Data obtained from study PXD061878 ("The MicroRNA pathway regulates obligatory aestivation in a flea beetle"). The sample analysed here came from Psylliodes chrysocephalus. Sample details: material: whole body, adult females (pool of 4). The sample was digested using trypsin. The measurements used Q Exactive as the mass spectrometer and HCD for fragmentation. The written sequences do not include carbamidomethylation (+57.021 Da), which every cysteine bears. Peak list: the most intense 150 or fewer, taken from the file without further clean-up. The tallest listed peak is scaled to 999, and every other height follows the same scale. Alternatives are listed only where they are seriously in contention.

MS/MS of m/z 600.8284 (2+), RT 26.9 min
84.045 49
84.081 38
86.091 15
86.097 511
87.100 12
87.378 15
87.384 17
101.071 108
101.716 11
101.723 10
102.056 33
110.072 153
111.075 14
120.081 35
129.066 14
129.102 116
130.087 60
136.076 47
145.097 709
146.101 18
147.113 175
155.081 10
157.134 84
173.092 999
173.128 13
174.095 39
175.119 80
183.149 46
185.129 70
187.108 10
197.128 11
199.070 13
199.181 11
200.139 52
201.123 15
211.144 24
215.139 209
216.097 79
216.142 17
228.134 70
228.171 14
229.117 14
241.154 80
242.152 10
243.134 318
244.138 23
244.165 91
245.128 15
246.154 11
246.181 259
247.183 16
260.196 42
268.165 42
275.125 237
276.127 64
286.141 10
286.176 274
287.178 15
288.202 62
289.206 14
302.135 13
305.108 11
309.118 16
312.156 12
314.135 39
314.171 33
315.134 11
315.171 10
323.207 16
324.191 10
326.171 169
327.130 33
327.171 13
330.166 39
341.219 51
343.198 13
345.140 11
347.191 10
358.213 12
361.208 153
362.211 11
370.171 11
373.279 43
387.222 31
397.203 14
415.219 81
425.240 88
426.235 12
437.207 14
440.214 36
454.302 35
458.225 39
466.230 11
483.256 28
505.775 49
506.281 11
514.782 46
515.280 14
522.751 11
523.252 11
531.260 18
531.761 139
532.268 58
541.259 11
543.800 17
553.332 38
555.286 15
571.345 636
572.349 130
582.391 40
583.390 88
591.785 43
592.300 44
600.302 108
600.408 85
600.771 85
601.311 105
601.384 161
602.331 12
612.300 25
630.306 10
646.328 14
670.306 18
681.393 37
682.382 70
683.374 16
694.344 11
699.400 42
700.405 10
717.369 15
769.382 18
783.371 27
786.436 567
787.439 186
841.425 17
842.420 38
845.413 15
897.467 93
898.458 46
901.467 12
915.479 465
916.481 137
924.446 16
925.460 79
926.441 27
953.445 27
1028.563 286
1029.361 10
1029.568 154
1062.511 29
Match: TALESQPIDVK 0.99
Calculated monoisotopic mass: 1199.6398 Da
Precursor mass error: +2.1 ppm
Share of listed intensity explained: 73%
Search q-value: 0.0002
Taxon: Psylliodes chrysocephalus
Residues the ladder does not order: T1-A2, P7-I8
What each peak is:
173.092 → b(2)
145.097 → a(2)
571.345 → y(5)
786.436 → y(7)
86.097 → imm. L/I
915.479 → y(8)
243.134 → LE internal
1028.563 → y(9)
286.176 → b(3)
246.181 → y(2)
215.139 → LE-28 internal
787.439 → y(7) 13C
147.113 → y(1)
326.171 → PID internal
1029.568 → y(9) 13C
361.208 → y(3)
916.481 → y(8) 13C
572.349 → y(5) 13C
129.102 → y(1)-18
101.071 → imm. Q
897.467 → y(8)-18
425.240 → PIDV internal
157.134 → AL-28 internal
415.219 → b(4)
216.097 → SQ internal
682.382 → y(6)-17
185.129 → AL internal
130.087 → y(1)-17
505.775 → y(9)-18^2+
84.045 → imm. E-18
183.149 → PI-28 internal
514.782 → y(9)^2+
898.458 → y(8)-17
268.165 → b(3)-18
699.400 → y(6)
174.095 → b(2) 13C
330.166 → LES internal
458.225 → LESQ internal
553.332 → y(5)-18
84.081 → imm. K-17
681.393 → y(6)-18
327.130 → ESQ-18 internal
314.171 → ALE internal
102.056 → imm. E
387.222 → a(4)
612.300 → b(6)-18
211.144 → PI internal
244.138 → LE internal 13C
146.101 → a(2) 13C
216.142 → LE-28 internal 13C
247.183 → y(2) 13C
201.123 → ID-28 internal
287.178 → b(3) 13C
228.171 → y(2)-18
229.117 → ID internal
515.280 → y(9)^2+ 13C
343.198 → y(3)-18
327.171 → PID internal 13C
87.100 → imm. L/I 13C
426.235 → SQPI internal
312.156 → LES-18 internal
345.140 → ESQ internal
362.211 → y(3) 13C
506.281 → y(9)-18^2+ 13C
700.405 → y(6) 13C
630.306 → b(6)
155.081 → b(2)-18